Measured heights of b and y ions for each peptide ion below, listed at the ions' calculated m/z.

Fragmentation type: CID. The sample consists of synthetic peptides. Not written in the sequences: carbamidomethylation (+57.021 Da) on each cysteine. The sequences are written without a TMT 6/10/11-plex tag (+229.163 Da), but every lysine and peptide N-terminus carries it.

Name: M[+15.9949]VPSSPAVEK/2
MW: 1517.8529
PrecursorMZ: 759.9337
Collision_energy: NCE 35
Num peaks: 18
376.276 17 y1
377.206 21 b1
386.742 1 y5++
430.258 2 y6++
476.274 28 b2
505.318 10 y2
604.387 4 y3
660.359 2 b4
675.424 2 y4
747.391 8 b5
772.477 20 y5
859.509 6 y6
915.481 3 b7
946.541 5 y7
1014.549 6 b8
1043.593 100 y8
1142.662 19 y9
1143.592 16 b9

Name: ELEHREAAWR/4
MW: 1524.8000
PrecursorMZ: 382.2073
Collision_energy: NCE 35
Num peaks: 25
175.119 5 y1
216.621 2 y3++
298.838 7 b5+++
309.163 76 y7+++
341.852 22 b6+++
352.177 2 y8+++
359.213 45 b1
361.198 28 y2
365.531 29 b7+++
369.703 11 b4++
389.872 11 y9+++
394.712 31 y6++
432.235 14 y3
447.753 9 b5++
451.237 5 b9+++
463.241 100 y7++
472.297 45 b2
503.272 16 y4
512.275 4 b6++
527.763 24 y8++
547.793 15 b7++
583.312 10 b8++
584.305 5 y9++
601.339 20 b3
632.315 4 y5

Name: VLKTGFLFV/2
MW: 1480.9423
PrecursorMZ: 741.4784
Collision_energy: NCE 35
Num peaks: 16
265.155 1 y2
329.239 8 b1
442.323 4 b2
450.818 5 b4++
479.328 14 b5++
520.821 1 y7++
552.863 77 b6++
609.405 100 b7++
683.376 83 y6
799.581 5 b3
900.628 1 b4
957.650 2 b5
1040.634 6 y7
1104.718 4 b6
1153.718 13 y8
1217.802 4 b7

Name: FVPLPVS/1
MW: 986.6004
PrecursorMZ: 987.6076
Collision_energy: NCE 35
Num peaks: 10
302.171 5 y3
377.239 36 b1
415.255 1 y4
476.307 100 b2
512.308 9 y5
573.360 12 b3
611.376 9 y6
686.444 99 b4
783.497 6 b5
882.565 68 b6

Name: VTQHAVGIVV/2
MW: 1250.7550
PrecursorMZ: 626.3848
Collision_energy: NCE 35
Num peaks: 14
383.724 16 b5++
433.258 20 b6++
461.769 75 b7++
462.269 5 y9++
486.329 3 y5
518.311 100 b8++
557.366 1 y6
558.345 3 b3
567.845 89 b9++
695.404 5 b4
766.441 8 b5
865.509 6 b6
922.531 2 b7
1035.615 2 b8

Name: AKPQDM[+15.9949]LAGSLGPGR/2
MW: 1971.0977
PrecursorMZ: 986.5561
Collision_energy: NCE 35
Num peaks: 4
658.465 40 b2
974.509 40 y10
998.604 100 b5
1314.647 30 y13

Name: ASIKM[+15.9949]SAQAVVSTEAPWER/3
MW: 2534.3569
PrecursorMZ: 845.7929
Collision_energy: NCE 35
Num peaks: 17
582.347 1 b7++
587.294 2 y4
646.376 2 b8++
658.331 3 y5
681.894 3 b9++
731.429 4 b10++
780.963 4 b11++
787.373 2 y6
824.479 100 b12++
839.399 1 y15++
888.421 2 y7
939.524 2 b14++
975.453 4 y8
1005.617 1 b5
1074.521 4 y9
1173.590 1 y10
1181.130 2 b18++